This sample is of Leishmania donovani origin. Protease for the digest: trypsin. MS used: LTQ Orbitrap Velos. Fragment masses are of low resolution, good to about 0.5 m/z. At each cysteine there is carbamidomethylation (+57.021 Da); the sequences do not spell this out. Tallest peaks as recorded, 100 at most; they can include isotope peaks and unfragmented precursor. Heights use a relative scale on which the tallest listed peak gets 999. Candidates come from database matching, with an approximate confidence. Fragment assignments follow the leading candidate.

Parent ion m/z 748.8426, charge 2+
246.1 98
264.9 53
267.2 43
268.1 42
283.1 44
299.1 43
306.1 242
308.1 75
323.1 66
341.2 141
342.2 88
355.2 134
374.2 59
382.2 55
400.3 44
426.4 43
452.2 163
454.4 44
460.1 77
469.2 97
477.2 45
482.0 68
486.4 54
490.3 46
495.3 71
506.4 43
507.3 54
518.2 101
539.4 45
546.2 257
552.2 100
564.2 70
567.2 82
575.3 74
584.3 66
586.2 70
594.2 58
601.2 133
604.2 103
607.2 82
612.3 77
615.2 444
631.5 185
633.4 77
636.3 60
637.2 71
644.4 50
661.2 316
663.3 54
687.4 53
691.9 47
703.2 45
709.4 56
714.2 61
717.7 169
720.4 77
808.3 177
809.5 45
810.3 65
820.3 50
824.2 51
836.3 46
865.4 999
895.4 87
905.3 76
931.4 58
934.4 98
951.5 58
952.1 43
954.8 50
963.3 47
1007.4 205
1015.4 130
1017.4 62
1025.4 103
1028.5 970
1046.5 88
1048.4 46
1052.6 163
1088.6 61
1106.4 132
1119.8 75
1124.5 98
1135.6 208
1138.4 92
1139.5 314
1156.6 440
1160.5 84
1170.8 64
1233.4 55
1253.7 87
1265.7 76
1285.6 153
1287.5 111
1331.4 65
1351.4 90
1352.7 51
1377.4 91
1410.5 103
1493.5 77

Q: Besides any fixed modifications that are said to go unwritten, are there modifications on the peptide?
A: No reportable modification.

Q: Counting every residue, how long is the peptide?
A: Length: 13 residues.

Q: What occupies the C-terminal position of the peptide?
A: K, lysine.

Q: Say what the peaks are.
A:
374.2	y3
546.2	y5
661.2	y6
808.3	y7
865.4	y8
1028.5	y9
1156.6	y10
1285.6	y11
691.9	y12^2
341.2	b3
469.2	b4
836.3	b7
951.5	b8
1139.5	y10-NH3
323.1	b3-H2O
452.2	b4-NH3
615.2	b5-NH3
934.4	b8-NH3
1106.4	b10-NH3
604.2	a5
809.5	y7 13C

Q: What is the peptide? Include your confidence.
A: NPEQYGFDGDVQK
How sure: 0.99

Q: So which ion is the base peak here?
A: m/z 865.4 represents y8, namely the last 8 residues (GFDGDVQK), charge 1+.

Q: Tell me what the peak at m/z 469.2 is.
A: The ion at m/z 469.2 is b4, corresponding to the first 4 residues (NPEQ), charge 1+.